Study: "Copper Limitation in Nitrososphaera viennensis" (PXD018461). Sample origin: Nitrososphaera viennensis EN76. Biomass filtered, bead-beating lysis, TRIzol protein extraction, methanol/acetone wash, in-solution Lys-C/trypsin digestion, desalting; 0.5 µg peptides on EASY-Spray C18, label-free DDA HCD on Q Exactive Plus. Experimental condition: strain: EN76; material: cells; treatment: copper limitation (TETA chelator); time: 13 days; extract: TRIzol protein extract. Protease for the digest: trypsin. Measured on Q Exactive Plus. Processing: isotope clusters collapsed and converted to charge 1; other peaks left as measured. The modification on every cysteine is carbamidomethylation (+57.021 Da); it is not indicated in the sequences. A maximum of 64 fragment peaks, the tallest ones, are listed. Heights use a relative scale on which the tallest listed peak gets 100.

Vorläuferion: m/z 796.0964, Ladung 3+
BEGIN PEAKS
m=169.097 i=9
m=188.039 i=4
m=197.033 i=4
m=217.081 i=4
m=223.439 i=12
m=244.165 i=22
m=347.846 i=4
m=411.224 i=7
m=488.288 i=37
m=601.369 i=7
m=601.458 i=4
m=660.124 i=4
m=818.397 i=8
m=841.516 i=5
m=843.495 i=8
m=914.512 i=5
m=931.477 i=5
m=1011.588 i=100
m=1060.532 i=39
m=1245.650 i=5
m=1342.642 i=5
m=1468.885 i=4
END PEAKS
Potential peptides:
- NKADLEFLEIAMPALELPFPK (prob. 0.90)
Modifications: none
Precursor mass error: +0.8 ppm
Matched intensity: 81%
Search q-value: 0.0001
From protein: Aspartate--tRNA(Asp/Asn) ligase (aspS2, A0A060HJF1)
Protein positions: 311-331
Taxon: Nitrososphaera viennensis
Stretches of unproven order: N1-F7, I10-M12, P13-A14, L15-E16, P18-F19, P20-K21
Annotated peaks: 244.165 y2 | 488.288 y4 | 601.369 y5 | 843.495 y7 | 1011.588 y9 | 818.397 b7 | 931.477 b8 | 1060.532 b9 | 169.097 internal PA | 411.224 internal PALE